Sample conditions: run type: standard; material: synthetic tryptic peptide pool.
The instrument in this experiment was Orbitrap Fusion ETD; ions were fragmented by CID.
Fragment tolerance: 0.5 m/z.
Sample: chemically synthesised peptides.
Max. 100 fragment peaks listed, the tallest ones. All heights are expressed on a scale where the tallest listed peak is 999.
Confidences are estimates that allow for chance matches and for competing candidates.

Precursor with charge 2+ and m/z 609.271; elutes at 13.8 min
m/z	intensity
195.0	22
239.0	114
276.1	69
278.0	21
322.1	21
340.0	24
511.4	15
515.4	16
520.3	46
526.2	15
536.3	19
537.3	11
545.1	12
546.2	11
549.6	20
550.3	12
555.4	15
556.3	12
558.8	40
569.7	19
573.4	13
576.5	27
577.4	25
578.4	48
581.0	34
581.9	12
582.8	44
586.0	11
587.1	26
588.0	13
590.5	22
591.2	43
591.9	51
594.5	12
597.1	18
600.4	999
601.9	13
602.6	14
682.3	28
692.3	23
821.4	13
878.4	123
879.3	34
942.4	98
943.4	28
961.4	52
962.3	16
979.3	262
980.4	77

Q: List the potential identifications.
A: THTGERPYPC(+57.02) 0.99

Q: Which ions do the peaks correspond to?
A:
  239.0 b2
  276.1 y2
  322.1 b3-H2O
  340.0 b3
  526.2 b5
  558.8 y9^2
  600.4 precursor-H2O^2
  682.3 b6
  692.3 y5
  878.4 y7
  879.3 y7+i
  942.4 b8
  943.4 b8+i
  961.4 y8-H2O
  979.3 y8
  980.4 y8+i